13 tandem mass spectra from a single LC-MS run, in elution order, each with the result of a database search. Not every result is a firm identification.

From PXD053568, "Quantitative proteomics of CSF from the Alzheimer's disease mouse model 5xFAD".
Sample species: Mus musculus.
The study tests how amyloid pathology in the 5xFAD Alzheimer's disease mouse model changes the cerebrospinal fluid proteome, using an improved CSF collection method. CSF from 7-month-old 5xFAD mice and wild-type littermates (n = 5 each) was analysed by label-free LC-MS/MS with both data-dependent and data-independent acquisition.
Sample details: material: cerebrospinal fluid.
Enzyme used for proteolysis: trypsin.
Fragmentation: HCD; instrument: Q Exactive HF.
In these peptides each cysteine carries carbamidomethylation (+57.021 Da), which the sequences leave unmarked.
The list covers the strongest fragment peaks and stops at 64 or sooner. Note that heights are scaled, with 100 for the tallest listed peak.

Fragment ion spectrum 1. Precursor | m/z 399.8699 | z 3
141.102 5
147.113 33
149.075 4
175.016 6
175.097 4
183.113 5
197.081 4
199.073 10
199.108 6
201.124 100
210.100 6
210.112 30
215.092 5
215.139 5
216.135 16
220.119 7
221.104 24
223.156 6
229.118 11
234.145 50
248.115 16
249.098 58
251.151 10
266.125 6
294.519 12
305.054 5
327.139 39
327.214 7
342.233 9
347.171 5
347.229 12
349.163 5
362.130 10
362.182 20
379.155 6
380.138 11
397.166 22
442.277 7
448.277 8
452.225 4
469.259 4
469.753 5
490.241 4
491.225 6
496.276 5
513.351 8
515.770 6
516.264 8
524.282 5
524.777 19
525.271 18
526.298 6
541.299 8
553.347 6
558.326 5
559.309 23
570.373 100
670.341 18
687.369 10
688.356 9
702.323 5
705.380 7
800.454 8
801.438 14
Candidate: MQHLEQ[Ammonia-loss]TLSK
Confidence: 70%
Assigned peaks:
m/z 147.113: y1
m/z 234.145: y2
m/z 347.229: y3
m/z 448.277: y4
m/z 559.309: y5
m/z 688.356: y6
m/z 801.438: y7
m/z 469.753: y8²⁺
m/z 397.166: b3
m/z 216.135: y2-H2O
m/z 541.299: y5-H2O
m/z 670.341: y6-H2O
m/z 524.777: y9-H2O²⁺
m/z 525.271: y9-NH3²⁺
m/z 379.155: b3-H2O
m/z 380.138: b3-NH3
m/z 491.225: HLEQ[Ammonia-loss] internal

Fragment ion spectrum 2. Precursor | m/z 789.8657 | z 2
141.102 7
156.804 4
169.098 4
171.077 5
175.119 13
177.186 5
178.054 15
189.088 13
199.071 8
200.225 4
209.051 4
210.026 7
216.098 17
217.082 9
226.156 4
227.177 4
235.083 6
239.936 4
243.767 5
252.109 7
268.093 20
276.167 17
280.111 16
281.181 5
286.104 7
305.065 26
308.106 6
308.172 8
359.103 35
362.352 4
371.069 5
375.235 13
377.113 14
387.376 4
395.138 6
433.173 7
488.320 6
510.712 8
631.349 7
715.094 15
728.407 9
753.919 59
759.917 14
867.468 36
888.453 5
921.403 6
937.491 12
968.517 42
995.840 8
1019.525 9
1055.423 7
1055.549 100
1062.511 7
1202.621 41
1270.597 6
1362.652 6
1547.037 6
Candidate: DTCFSTE[Dehydrated]GPNLVTR
Confidence: 85%
Matched intensity: 51%
Bond coverage: 9 of 13
Assigned peaks:
m/z 175.119: y1
m/z 276.167: y2
m/z 375.235: y3
m/z 488.320: y4
m/z 867.468: y8
m/z 968.517: y9
m/z 1055.549: y10
m/z 1202.621: y11
m/z 1362.652: y12
m/z 217.082: b2
m/z 377.113: b3
m/z 199.071: b2-H2O
m/z 359.103: b3-H2O
m/z 189.088: a2
m/z 280.111: CF-CO internal
m/z 308.106: CF internal
m/z 395.138: CFS internal

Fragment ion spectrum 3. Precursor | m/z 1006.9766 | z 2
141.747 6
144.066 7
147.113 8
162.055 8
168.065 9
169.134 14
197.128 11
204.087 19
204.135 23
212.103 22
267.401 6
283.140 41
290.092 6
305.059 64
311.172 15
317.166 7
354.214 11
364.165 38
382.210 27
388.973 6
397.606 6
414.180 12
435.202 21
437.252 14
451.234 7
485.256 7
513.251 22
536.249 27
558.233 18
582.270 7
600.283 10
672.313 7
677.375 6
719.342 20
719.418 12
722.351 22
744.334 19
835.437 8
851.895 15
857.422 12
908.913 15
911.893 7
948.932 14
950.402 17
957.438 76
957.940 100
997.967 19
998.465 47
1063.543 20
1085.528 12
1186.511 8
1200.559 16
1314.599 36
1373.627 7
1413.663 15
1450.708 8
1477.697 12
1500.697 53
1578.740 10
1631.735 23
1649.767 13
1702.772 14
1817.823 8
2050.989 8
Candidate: VPNAMSVNDEVLSVTACGK + a sodium ion in place of a proton (+21.982 Da) (site open)
Confidence: 90%
Assigned peaks:
m/z 147.113: y1
m/z 204.135: y2
m/z 364.165: y3
m/z 435.202: y4
m/z 536.249: y5
m/z 722.351: y7
m/z 835.437: y8
m/z 1063.543: y10
m/z 1200.559: y11
m/z 1314.599: y12
m/z 1413.663: y13
m/z 1500.697: y14
m/z 1631.735: y15
m/z 1702.772: y16
m/z 851.895: y16²⁺
m/z 908.913: y17²⁺
m/z 957.438: y18²⁺
m/z 197.128: b2
m/z 311.172: b3
m/z 382.210: b4
m/z 513.251: b5
m/z 600.283: b6
m/z 950.402: b9
m/z 1477.697: b14
m/z 1578.740: b15
m/z 1649.767: b16
m/z 948.932: y18-NH3²⁺
m/z 582.270: b6-H2O
m/z 169.134: a2
m/z 354.214: a4
m/z 485.256: a5
m/z 997.967: prec-H2O²⁺
m/z 998.465: prec-NH3²⁺
m/z 212.103: PN internal
m/z 283.140: PNA internal
m/z 414.180: PNAM internal
m/z 957.940: y18²⁺ iso1

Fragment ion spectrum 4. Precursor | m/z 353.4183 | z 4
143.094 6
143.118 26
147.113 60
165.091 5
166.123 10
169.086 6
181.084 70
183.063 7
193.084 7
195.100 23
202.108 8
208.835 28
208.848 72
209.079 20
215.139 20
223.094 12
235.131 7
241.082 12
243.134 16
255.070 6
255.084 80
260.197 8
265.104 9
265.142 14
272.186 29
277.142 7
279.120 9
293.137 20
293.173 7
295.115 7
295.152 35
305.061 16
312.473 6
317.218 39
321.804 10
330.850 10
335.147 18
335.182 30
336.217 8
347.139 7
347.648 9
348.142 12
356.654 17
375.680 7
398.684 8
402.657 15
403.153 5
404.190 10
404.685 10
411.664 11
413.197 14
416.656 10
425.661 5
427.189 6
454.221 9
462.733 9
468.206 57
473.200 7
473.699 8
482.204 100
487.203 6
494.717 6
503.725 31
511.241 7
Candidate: LEEDVLPEMGIK + a calcium ion in place of two protons (+37.947 Da) (site open)
Confidence: 90%
Assigned peaks:
m/z 147.113: y1
m/z 260.197: y2
m/z 317.218: y3
m/z 356.654: y6²⁺
m/z 413.197: y7²⁺
m/z 462.733: y8²⁺
m/z 243.134: b2
m/z 487.203: b4
m/z 347.648: y6-H2O²⁺
m/z 348.142: y6-NH3²⁺
m/z 404.190: y7-H2O²⁺
m/z 404.685: y7-NH3²⁺
m/z 454.221: y8-NH3²⁺
m/z 511.241: y9-H2O²⁺
m/z 215.139: a2

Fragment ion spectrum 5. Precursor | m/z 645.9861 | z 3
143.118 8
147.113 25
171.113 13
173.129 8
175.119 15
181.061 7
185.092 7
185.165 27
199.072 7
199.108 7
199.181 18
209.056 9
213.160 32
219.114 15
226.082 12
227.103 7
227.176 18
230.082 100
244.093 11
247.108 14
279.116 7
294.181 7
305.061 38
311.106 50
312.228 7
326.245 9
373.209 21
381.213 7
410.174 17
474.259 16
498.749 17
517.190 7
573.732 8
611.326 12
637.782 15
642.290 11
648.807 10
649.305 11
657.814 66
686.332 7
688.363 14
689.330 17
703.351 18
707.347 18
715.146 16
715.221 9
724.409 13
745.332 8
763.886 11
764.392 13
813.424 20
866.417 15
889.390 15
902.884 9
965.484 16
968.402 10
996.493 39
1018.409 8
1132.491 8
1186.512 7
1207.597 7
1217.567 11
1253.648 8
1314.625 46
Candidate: YM[Oxidation]VLVPSQLYTETPEK with a sodium ion in place of a proton (+21.982 Da) (unlocalised)
Confidence: 90%
Assigned peaks:
m/z 147.113: y1
m/z 373.209: y3
m/z 474.259: y4
m/z 889.390: y7
m/z 1217.567: y10
m/z 1314.625: y11
m/z 657.814: y11²⁺
m/z 707.347: y12²⁺
m/z 763.886: y13²⁺
m/z 813.424: y14²⁺
m/z 311.106: b2
m/z 410.174: b3
m/z 648.807: y11-H2O²⁺
m/z 649.305: y11-NH3²⁺
m/z 247.108: b2-CH4SO
m/z 312.228: VLV internal
m/z 517.190: YTE[Cation:Na]T internal
m/z 764.392: y13²⁺ iso1

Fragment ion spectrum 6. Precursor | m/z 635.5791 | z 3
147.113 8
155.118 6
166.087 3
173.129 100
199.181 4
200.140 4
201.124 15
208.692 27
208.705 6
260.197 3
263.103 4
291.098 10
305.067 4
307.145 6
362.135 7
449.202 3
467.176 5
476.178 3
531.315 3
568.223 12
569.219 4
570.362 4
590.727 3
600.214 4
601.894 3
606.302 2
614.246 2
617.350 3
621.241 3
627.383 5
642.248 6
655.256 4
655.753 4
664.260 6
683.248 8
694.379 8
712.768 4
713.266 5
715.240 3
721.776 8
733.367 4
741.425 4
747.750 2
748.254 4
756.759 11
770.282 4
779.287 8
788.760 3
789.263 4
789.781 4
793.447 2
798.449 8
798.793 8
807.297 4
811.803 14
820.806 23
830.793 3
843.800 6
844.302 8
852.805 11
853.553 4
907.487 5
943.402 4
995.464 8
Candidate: no peptide assigned

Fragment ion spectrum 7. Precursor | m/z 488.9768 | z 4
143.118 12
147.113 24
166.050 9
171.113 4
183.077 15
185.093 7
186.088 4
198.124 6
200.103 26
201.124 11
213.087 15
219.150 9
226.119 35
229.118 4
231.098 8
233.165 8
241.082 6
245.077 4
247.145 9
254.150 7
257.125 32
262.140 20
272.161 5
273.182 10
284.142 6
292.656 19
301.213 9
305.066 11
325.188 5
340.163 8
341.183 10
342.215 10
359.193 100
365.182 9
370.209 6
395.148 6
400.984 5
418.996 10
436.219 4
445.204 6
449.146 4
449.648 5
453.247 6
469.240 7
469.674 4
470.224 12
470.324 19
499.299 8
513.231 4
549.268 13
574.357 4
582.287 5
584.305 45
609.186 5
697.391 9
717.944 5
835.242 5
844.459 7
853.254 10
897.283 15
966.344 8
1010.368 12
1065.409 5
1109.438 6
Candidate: AQGLTEEDIVFLPQPDK with an iron(III) ion in place of three protons (+52.911 Da); the site is not settled
Confidence: 90%
Assigned peaks:
m/z 147.113: y1
m/z 262.140: y2
m/z 359.193: y3
m/z 584.305: y5
m/z 292.656: y5²⁺
m/z 697.391: y6
m/z 844.459: y7
m/z 200.103: b2
m/z 257.125: b3
m/z 370.209: b4
m/z 897.283: b8
m/z 1010.368: b9
m/z 1109.438: b10
m/z 341.183: y3-H2O
m/z 469.240: y4-H2O
m/z 470.224: y4-NH3
m/z 284.142: y5-NH3²⁺
m/z 183.077: b2-NH3
m/z 453.247: b5-H2O
m/z 582.287: b6-H2O
m/z 342.215: a4
m/z 143.118: GL-CO internal
m/z 171.113: GL internal
m/z 185.093: PD-CO internal
m/z 186.088: QG internal
m/z 198.124: PQ-CO internal
m/z 201.124: DI-CO internal
m/z 213.087: PD internal
m/z 219.150: VF-CO internal
m/z 226.119: PQ internal
m/z 229.118: DI internal
m/z 231.098: TE internal
m/z 247.145: VF internal
m/z 254.150: GLT-H2O internal
m/z 272.161: GLT internal

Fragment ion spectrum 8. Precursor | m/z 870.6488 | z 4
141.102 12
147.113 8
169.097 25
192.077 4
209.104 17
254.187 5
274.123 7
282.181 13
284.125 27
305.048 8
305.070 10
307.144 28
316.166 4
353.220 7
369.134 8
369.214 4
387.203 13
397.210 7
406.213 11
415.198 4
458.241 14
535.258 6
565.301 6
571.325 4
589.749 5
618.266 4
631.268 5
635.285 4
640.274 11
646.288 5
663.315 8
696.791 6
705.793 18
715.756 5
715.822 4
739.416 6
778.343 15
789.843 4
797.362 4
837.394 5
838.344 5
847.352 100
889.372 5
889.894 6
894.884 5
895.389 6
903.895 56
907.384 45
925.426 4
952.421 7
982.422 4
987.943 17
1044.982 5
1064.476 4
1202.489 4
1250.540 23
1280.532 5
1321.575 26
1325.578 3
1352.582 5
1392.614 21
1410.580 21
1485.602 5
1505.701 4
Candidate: AHCLSEVEHDTMPADLPAIAAD[Dehydrated]FVEDQEVCK
Confidence: 85%
Matched intensity: 83%
Bond coverage: 21 of 30
Assigned peaks:
m/z 147.113: y1
m/z 307.144: y2
m/z 406.213: y3
m/z 535.258: y4
m/z 663.315: y5
m/z 778.343: y6
m/z 907.384: y7
m/z 1250.540: y10
m/z 1321.575: y11
m/z 1392.614: y12
m/z 1505.701: y13
m/z 837.394: y15²⁺
m/z 209.104: b2
m/z 369.134: b3
m/z 797.362: b7
m/z 589.749: b10²⁺
m/z 640.274: b11²⁺
m/z 1410.580: b12
m/z 705.793: b12²⁺
m/z 789.843: b14²⁺
m/z 847.352: b15²⁺
m/z 903.895: b16²⁺
m/z 952.421: b17²⁺
m/z 635.285: b17³⁺
m/z 987.943: b18²⁺
m/z 646.288: y5-NH3
m/z 889.372: y7-H2O
m/z 631.268: b11-H2O²⁺
m/z 696.791: b12-H2O²⁺
m/z 838.344: b15-H2O²⁺
m/z 894.884: b16-H2O²⁺
m/z 141.102: PA-CO internal
m/z 169.097: PA internal
m/z 274.123: CL internal
m/z 282.181: LPA internal
m/z 284.125: PAD internal
m/z 353.220: PAIA internal
m/z 397.210: PADL internal
m/z 415.198: AD[Dehydrated]FV internal
m/z 565.301: PADLPA internal
m/z 895.389: b16-H2O²⁺ iso1

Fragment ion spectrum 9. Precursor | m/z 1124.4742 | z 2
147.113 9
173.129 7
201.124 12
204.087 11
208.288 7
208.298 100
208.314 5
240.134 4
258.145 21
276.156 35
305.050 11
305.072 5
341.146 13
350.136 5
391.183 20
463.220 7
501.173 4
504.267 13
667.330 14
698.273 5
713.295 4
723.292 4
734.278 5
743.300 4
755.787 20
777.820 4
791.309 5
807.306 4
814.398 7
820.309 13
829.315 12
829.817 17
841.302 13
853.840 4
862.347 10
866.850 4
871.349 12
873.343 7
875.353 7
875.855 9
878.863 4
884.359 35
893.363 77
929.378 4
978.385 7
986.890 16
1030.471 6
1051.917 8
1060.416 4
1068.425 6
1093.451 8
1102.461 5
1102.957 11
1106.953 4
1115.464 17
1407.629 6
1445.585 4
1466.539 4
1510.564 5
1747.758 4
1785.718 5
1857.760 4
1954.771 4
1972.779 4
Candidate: ISFDPQDTFESEFYLDEK plus a potassium ion in place of a proton (+37.956 Da), site not determined
Confidence: 90%
Assigned peaks:
m/z 147.113: y1
m/z 276.156: y2
m/z 391.183: y3
m/z 504.267: y4
m/z 667.330: y5
m/z 814.398: y6
m/z 1030.471: y8
m/z 1407.629: y11
m/z 1785.718: y14
m/z 893.363: y14²⁺
m/z 201.124: b2
m/z 463.220: b4
m/z 1857.760: b15
m/z 1972.779: b16
m/z 258.145: y2-H2O
m/z 884.359: y14-H2O²⁺
m/z 1954.771: b16-H2O
m/z 173.129: a2
m/z 1115.464: prec-H2O²⁺
m/z 341.146: DPQ internal
m/z 350.136: SFD internal

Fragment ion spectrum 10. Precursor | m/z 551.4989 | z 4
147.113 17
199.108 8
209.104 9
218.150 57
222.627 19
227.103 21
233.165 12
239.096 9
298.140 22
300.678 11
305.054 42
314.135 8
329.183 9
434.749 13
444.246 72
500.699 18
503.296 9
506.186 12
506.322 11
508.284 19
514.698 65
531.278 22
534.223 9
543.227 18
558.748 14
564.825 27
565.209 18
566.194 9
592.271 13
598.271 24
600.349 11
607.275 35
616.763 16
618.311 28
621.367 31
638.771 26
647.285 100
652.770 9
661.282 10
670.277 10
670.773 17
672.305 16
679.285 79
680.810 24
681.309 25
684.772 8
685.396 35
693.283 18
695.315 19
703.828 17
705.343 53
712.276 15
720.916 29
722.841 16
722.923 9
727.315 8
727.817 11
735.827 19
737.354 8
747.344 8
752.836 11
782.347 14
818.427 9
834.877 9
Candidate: no reliable match

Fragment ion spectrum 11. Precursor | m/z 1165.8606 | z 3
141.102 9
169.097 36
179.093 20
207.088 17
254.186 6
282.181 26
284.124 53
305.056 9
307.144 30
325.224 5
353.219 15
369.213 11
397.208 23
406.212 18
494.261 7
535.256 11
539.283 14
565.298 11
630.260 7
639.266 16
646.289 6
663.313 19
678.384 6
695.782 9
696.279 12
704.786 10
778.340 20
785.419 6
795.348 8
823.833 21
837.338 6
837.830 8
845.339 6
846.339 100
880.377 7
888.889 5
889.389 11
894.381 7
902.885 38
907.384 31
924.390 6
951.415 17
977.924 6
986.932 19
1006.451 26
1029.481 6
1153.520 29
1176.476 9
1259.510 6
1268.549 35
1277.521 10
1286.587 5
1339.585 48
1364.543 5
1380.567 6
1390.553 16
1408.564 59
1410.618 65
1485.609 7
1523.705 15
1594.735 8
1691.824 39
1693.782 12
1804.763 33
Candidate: AH[Oxidation]CLS[Dehydrated]EVEHDTMPADLPAIAADFVEDQEVCK
Confidence: 90%
Matched intensity: 83%
Bond coverage: 22 of 30
Assigned peaks:
m/z 307.144: y2
m/z 406.212: y3
m/z 535.256: y4
m/z 663.313: y5
m/z 778.340: y6
m/z 907.384: y7
m/z 1006.451: y8
m/z 1153.520: y9
m/z 1268.549: y10
m/z 1339.585: y11
m/z 1410.618: y12
m/z 1523.705: y13
m/z 1594.735: y14
m/z 1286.587: y23²⁺
m/z 284.124: b5²⁺
m/z 696.279: b6
m/z 795.348: b7
m/z 924.390: b8
m/z 1176.476: b10
m/z 1277.521: b11
m/z 639.266: b11²⁺
m/z 1408.564: b12
m/z 704.786: b12²⁺
m/z 846.339: b15²⁺
m/z 1804.763: b16
m/z 902.885: b16²⁺
m/z 951.415: b17²⁺
m/z 986.932: b18²⁺
m/z 646.289: y5-NH3
m/z 207.088: b2-H2O
m/z 1259.510: b11-H2O
m/z 630.260: b11-H2O²⁺
m/z 1390.553: b12-H2O
m/z 695.782: b12-H2O²⁺
m/z 837.338: b15-H2O²⁺
m/z 977.924: b18-H2O²⁺
m/z 1380.567: a12
m/z 141.102: PA-CO internal
m/z 169.097: PA internal
m/z 282.181: LPA internal
m/z 353.219: PAIA internal
m/z 397.208: PADL internal
m/z 494.261: PADLP internal
m/z 539.283: PAIAAD internal
m/z 565.298: PADLPA internal

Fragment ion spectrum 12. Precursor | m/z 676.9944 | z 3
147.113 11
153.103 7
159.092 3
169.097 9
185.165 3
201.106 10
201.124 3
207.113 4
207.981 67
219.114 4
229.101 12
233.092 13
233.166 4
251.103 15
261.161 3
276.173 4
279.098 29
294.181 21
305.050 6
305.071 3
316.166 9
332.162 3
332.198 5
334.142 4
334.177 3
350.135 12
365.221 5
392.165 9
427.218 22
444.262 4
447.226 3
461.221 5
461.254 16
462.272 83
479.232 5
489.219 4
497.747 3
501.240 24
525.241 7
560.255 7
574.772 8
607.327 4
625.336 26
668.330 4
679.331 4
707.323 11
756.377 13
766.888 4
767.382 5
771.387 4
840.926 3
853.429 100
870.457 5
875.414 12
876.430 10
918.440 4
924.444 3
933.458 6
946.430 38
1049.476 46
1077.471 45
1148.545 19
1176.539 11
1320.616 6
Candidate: unidentified

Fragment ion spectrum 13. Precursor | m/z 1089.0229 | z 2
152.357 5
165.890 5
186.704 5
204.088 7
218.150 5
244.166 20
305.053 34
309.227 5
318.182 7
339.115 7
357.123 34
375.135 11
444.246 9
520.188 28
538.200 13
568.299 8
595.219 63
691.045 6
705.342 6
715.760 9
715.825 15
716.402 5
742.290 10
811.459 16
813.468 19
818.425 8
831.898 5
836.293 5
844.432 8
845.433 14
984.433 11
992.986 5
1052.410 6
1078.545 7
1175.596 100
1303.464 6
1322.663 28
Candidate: [Formyl]-QMSYGFLFPPYLSSSPEAK
Confidence: 90%
Matched intensity: 61%
Bond coverage: 11 of 18
Assigned peaks:
m/z 218.150: y2
m/z 444.246: y4
m/z 705.342: y7
m/z 818.425: y8
m/z 1078.545: y10
m/z 1175.596: y11
m/z 1322.663: y12
m/z 375.135: b3
m/z 538.200: b4
m/z 595.219: b5
m/z 742.290: b6
m/z 357.123: b3-H2O
m/z 520.188: b4-H2O
m/z 984.433: b8-H2O
m/z 318.182: GFL internal